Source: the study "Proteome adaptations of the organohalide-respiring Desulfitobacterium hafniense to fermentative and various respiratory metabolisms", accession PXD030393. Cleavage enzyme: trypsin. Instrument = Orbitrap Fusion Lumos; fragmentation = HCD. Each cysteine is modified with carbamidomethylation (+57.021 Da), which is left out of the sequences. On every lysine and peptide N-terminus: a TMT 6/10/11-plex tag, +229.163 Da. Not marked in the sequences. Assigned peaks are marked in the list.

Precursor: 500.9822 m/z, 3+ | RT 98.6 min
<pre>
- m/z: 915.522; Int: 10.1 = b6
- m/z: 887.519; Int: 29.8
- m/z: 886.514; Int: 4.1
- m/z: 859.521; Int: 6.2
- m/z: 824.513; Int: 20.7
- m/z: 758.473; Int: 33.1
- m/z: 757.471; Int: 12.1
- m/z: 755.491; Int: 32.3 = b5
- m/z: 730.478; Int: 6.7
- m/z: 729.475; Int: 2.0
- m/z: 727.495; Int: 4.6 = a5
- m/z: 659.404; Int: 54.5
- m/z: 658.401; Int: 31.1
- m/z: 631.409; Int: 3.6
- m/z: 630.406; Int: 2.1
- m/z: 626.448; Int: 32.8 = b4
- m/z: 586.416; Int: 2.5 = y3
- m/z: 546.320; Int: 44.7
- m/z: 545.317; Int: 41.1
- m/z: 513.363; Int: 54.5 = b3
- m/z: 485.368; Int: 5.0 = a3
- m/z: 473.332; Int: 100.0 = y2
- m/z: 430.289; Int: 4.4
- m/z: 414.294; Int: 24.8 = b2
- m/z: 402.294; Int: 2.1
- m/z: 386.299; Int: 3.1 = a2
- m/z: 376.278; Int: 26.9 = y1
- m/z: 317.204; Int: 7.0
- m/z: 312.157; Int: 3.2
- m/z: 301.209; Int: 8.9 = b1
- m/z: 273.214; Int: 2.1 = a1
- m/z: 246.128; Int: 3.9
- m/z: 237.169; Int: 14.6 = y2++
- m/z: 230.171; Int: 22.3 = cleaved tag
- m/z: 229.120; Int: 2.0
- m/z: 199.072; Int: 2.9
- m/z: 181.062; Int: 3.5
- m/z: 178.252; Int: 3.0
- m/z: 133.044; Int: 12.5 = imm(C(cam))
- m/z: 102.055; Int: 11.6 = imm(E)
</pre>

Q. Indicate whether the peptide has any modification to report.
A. No.

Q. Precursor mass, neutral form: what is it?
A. With 1.00728 as the proton mass, (m/z − 1.00728) × 3 = 1499.925 Da.

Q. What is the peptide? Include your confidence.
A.
#1 ALVLECIPK, probability 0.99

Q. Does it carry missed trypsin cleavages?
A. No site was missed.

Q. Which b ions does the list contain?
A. b1, b2, b3, b4, b5 and b6.

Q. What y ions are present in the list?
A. y1, y2 and y3.